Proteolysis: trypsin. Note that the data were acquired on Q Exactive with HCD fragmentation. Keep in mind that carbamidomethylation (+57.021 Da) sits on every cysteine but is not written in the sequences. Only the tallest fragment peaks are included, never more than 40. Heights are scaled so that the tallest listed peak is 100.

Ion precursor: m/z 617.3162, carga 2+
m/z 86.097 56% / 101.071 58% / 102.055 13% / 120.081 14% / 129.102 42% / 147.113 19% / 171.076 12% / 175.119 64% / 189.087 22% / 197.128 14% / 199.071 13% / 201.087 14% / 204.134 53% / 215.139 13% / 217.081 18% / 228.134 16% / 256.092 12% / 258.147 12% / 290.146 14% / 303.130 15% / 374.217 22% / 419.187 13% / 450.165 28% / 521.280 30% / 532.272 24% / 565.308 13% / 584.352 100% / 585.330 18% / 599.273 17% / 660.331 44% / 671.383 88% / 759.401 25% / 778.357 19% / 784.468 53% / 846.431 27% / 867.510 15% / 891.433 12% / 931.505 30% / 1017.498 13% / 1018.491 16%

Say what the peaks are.
86.10	L/I immonium
101.07	Q immonium
175.12	y1
303.13	b3
374.22	y3
450.17	b4
521.28	y9-18^2
584.35	y5
671.38	y6
784.47	y7
867.51	y8-64
931.51	y8

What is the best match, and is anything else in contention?
SSQM[Oxidation]LSPIAQR
How sure: 0.99

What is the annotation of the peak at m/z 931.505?
The peak at m/z 931.505 is the ion y8, which here means the last 8 residues (MLSPIAQR), charge 1+.

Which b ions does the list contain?
b3 and b4.

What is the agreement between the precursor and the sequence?
The calculated m/z is 617.3164, so the error is -0.4 ppm.

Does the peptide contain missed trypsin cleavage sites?
Missed sites: 0.